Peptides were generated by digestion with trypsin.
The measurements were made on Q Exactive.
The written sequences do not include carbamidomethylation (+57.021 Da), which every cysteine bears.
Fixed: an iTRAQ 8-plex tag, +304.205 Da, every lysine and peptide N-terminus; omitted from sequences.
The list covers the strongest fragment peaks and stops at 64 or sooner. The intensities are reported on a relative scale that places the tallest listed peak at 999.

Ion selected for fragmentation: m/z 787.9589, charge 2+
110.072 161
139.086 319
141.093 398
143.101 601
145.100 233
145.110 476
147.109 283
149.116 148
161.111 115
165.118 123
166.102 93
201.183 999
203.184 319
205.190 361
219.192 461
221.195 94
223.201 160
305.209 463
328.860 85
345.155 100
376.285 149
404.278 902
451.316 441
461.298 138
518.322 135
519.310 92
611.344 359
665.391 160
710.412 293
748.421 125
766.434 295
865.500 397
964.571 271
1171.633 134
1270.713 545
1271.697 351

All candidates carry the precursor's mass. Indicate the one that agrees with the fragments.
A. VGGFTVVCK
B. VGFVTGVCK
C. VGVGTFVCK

Answer: A
Matched fragment ions of the b and y series: 11 for A, 8 for B and 8 for C.

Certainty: 99%
Peak identities: tag ion 305.209; a1+ 376.285; b1+ 404.278; y1+ 451.316; b2+ 461.298; b3+ 518.322; y2+ 611.344; b4+ 665.391; y3+ 710.412; b5-H2O+ 748.421; b5+ 766.434; b6+ 865.500; b7+ 964.571; y8+ 1171.633